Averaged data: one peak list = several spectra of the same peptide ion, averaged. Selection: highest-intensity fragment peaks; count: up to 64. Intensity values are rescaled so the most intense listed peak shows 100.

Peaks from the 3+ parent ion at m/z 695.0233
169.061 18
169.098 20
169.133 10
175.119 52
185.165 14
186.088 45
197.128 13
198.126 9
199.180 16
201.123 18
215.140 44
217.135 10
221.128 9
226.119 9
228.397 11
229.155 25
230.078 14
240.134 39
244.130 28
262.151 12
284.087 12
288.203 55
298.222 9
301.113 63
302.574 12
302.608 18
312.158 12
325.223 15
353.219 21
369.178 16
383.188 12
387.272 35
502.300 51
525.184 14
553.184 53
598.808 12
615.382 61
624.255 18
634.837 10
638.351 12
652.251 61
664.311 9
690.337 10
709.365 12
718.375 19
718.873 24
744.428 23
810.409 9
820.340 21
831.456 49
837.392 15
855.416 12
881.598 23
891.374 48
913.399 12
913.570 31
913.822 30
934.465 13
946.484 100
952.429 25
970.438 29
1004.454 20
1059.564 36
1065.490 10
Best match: ANDID(co2)VPAALIDSEIDVLR
Reliability: very high
Formula: C89H147N23O34 | Monoisotopic mass: 2082.0481 Da | Intensity explained: 42% | Source protein: Trigger factor (tig, P0A850) | Location: 297-315 | Stretches of unproven order: A1-N2, I4-L10
Peaks accounted for: b2-NH3 169.061 | y1 175.119 | b2 186.088 | internal-PAA 240.134 | b3-NH3 284.087 | y2 288.203 | b3 301.113 | internal-PAAL 353.219 | y3 387.272 | y4 502.300 | y5 615.382 | y6 744.428 | y7 831.456 | y8 946.484 | y9 1059.564

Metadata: Organism of origin: Escherichia coli. The peptide ions were fragmented by HCD.